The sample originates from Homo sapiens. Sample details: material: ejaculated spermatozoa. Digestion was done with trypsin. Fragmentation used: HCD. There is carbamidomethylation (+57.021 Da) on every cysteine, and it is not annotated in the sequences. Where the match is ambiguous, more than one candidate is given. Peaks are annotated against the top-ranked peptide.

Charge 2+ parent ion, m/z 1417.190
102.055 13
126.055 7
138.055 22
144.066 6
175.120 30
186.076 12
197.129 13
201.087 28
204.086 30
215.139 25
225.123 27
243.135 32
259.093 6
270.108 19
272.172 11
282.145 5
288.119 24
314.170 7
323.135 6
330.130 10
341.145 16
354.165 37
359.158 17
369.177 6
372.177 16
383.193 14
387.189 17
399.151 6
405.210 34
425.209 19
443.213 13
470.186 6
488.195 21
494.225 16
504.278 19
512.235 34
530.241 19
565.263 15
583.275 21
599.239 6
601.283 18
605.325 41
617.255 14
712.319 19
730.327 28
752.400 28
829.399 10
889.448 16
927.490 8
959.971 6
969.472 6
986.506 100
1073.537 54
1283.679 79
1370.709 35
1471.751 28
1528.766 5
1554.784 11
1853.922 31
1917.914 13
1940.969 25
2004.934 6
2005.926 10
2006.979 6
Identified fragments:
175.120 → y_1
405.210 → y_3
504.278 → y_4
605.325 → y_5
752.400 → y_6
889.448 → y_7
986.506 → y_8
1073.537 → y_9
1283.679 → y_11
1370.709 → y_12
1471.751 → y_13
243.135 → b_2
372.177 → b_3
443.213 → b_4
530.241 → b_5
601.283 → b_6
730.327 → b_7
829.399 → b_8
969.472 → y_8-17
1554.784 → y_14-64
1940.969 → y_18-64
225.123 → b_2-18
354.165 → b_3-18
425.209 → b_4-18
512.235 → b_5-18
583.275 → b_6-18
712.319 → b_7-18
102.055 → a_1
215.139 → a_2
201.087 → internal EA
270.108 → internal EAS-18
288.119 → internal EAS
314.170 → internal IEA
359.158 → internal EASA
387.189 → internal SAEV
Candidates:
1. EIEASAEVSPTTM[Oxidation]TSPISPHFTVTER | 0.90
Mods: oxidation on M13; Molecular formula: C121H193N31O45S; Calculated monoisotopic mass: 2832.3488 Da; Bonds covered: 18 of 25; Source protein: Acrosin-binding protein (ACRBP, Q8NEB7); Residues: 137-162; Order not shown by the fragments: E1-I2, S9-M13, P16-I17, T24-E25